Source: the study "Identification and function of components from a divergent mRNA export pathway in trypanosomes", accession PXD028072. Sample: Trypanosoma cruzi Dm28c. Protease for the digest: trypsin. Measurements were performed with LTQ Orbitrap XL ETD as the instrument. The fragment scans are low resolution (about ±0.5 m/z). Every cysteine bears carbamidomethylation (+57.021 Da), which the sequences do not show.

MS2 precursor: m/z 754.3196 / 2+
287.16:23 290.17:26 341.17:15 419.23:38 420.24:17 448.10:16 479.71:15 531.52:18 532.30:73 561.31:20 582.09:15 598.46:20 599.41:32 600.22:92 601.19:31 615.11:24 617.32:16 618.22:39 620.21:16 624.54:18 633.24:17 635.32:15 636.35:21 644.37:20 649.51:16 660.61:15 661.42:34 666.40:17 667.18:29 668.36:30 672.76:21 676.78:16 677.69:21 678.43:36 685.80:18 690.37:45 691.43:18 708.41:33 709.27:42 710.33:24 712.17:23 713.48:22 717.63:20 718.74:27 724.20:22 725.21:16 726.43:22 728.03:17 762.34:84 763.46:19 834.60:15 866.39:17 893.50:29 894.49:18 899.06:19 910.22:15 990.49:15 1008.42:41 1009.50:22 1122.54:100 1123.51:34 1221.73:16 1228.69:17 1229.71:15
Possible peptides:
1) GNDVNDMTEIEDR: very high
Mass error: -0.7 ppm
Cleavages seen: 9 of 12
Protein match: Squalene monooxygenase (TCDM_04105, V5BRL1)
Position in protein: 383-395
Neutral mass: 1506.625 Da
Assigned peaks: 287.16 = b3; 290.17 = y2; 419.23 = y3; 532.30 = y4; 644.37 = y5-NH3; 661.42 = y5; 762.34 = y6; 763.46 = y6 M+1; 893.50 = y7; 894.49 = y7 M+1; 990.49 = y8-H2O; 1008.42 = y8; 1009.50 = y8 M+1; 1122.54 = y9; 1123.51 = y9 M+1